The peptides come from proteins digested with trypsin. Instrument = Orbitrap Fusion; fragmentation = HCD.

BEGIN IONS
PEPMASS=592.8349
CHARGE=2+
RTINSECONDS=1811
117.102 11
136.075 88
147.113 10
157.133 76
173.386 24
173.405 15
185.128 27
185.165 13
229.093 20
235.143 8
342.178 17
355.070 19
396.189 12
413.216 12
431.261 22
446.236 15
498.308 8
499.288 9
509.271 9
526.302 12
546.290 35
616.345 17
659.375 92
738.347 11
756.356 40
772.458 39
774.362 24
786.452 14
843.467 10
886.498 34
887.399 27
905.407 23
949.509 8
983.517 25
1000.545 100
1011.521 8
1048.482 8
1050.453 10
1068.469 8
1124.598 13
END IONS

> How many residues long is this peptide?
The peptide has 11 residues.

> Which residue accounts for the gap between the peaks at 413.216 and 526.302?
The distance between the peaks is 113.086, which fits the residue mass of leucine or isoleucine (L/I), 113.084.

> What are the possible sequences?
AINNLLDNAVK
Confidence in the match: 0.99

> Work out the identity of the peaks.
147.113: y(1) | 431.261: y(4) | 546.290: y(5) | 659.375: y(6) | 772.458: y(7) | 886.498: y(8) | 1000.545: y(9) | 185.128: b(2) | 413.216: b(4) | 526.302: b(5) | 983.517: y(9)-NH3 | 396.189: b(4)-NH3 | 509.271: b(5)-NH3 | 157.133: a(2) | 498.308: a(5) | 229.093: internal-NN | 342.178: internal-INN